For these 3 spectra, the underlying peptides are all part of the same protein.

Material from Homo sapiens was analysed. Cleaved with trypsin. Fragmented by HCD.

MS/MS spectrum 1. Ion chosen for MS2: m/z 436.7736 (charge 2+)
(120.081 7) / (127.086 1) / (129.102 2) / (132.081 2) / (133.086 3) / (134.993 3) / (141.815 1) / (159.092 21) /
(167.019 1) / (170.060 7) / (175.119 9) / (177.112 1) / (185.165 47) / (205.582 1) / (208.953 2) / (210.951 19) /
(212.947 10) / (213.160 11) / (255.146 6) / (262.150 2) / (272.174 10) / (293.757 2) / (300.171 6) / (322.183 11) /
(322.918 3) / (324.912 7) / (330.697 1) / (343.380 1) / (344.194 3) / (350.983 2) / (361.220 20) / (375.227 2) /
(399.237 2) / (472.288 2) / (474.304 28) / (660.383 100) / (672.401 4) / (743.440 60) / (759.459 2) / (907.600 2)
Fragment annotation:
immonium W: 159.092
y1+: 175.119
a2+: 185.165
b2+: 213.160
y2+: 262.150
internal WI-CO: 272.174
internal WI: 300.171
y5-NH3++: 322.183
y5++: 330.697
y3-NH3+: 344.194
y3+: 361.220
b3+: 399.237
y4+: 474.304
y5+: 660.383
Matches:
1) LVWIVSR, 0.99

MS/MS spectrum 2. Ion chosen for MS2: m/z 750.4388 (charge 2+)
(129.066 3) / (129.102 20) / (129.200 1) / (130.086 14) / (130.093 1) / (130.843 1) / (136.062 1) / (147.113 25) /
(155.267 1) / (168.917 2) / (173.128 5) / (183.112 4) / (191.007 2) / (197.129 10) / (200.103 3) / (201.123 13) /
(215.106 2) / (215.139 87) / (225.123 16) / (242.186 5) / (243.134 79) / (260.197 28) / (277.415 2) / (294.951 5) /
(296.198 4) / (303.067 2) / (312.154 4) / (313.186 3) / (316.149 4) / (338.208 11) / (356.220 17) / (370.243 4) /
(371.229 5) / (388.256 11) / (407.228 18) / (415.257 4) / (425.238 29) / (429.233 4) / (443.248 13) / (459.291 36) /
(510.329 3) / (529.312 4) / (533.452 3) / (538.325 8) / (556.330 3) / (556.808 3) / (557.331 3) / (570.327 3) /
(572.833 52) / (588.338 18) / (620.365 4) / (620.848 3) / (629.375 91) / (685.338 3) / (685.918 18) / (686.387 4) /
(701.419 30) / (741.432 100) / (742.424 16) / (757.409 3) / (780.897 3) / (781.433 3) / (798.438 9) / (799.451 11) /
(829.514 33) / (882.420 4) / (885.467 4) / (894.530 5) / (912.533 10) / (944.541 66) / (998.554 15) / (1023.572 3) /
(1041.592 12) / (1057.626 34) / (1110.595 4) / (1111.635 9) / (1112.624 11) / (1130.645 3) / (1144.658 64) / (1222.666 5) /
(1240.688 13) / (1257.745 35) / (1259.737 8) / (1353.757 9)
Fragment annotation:
y1-H2O+: 129.102
y1-NH3+: 130.086
y1+: 147.113
internal LS-CO: 173.128
internal LS-H2O: 183.112
internal AQ: 200.103
internal LS: 201.123
a2+: 215.139
b2-H2O+: 225.123
y2-H2O+: 242.186
b2+: 243.134
y2+: 260.197
internal AQL: 313.186
internal SLD: 316.149
b3-H2O+: 338.208
b3+: 356.220
y3-H2O+: 370.243
y3-NH3+: 371.229
y3+: 388.256
y7++: 415.257
b4-H2O+: 425.238
internal LSLD: 429.233
b4+: 443.248
y4+: 459.291
y9++: 529.312
b5-H2O+: 538.325
b5+: 556.330
b10++: 556.808
y5-H2O+: 570.327
y10++: 572.833
y5+: 588.338
y11-H2O++: 620.365
b11++: 620.848
y11++: 629.375
y12++: 685.918
y6+: 701.419
precursor-H2O++: 741.432
b7-H2O+: 781.433
b7+: 799.451
y7+: 829.514
b8-H2O+: 894.530
b8+: 912.533
y8+: 944.541
b9-H2O+: 1023.572
b9+: 1041.592
y9+: 1057.626
b10+: 1112.624
y10+: 1144.658
b11-H2O+: 1222.666
b11+: 1240.688
y11+: 1257.745
b12+: 1353.757
Matches:
1) EILSLDKLEAQLK, 0.99

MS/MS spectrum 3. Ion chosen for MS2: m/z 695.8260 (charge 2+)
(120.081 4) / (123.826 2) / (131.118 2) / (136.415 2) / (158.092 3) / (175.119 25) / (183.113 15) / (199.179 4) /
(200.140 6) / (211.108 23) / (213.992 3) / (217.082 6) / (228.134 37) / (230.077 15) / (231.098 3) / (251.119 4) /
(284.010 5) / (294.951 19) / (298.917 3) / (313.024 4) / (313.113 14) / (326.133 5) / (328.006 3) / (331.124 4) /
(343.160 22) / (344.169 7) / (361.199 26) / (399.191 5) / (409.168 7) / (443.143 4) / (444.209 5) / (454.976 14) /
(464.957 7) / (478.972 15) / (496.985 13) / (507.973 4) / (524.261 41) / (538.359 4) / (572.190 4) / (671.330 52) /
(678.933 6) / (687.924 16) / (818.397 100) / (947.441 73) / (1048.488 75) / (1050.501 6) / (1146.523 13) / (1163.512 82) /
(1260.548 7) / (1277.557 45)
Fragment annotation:
immonium F: 120.081
y1-NH3+: 158.092
y1+: 175.119
a2+: 200.140
b2-NH3+: 211.108
internal DT: 217.082
b2+: 228.134
internal ND: 230.077
internal TE: 231.098
internal NDT-H2O: 313.113
b3-NH3+: 326.133
internal NDT: 331.124
b3+: 343.160
y2-NH3+: 344.169
y2+: 361.199
b4+: 444.209
y3+: 524.261
y4+: 671.330
y5+: 818.397
y6+: 947.441
y7+: 1048.488
y8+: 1163.512
y9+: 1277.557
Matches:
1) INDTEFFYWR, 0.99

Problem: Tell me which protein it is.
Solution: Cyclin-G2 (CCNG2, Q16589).

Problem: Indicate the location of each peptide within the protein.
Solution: EILSLDKLEAQLK (178-190), INDTEFFYWR (236-245), LVWIVSR (268-274).

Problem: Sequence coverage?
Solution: Residue count: 30 covered of 344 total (9%).